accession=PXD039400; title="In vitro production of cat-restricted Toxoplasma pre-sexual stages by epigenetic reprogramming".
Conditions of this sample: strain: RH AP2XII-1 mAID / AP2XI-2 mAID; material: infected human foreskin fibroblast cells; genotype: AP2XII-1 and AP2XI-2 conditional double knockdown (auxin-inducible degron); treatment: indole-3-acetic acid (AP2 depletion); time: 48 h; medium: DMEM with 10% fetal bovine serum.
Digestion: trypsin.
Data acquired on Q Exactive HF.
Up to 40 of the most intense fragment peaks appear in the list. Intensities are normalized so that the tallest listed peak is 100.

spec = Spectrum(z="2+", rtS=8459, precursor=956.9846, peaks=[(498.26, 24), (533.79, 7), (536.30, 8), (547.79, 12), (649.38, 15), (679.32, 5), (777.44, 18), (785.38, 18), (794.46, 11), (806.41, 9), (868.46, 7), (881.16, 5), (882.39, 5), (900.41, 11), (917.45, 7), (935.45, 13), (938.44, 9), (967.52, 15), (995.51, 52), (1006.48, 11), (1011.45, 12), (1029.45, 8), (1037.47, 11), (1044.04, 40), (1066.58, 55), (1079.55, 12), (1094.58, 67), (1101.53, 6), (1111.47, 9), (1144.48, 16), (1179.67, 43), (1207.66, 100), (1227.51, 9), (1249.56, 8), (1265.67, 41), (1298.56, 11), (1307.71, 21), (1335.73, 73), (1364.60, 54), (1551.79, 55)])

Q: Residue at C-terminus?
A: Residue: glutamine (Q).

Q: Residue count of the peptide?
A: Residue count: 15.

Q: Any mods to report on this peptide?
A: Affirmative: dioxidation on W7.

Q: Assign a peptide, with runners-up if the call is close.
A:
1. RHEILQW(diox)VLQTDSQQ | 0.90

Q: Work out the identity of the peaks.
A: 536.30 b(4) | 649.38 b(5) | 777.44 b(6) | 995.51 b(7) | 498.26 b(7)²⁺ | 1094.58 b(8) | 547.79 b(8)²⁺ | 1207.66 b(9) | 1335.73 b(10) | 1551.79 b(12) | 967.52 a(7) | 1066.58 a(8) | 1179.67 a(9)

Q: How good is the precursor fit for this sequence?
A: We calculate m/z 956.9792, so the error is +5.6 ppm.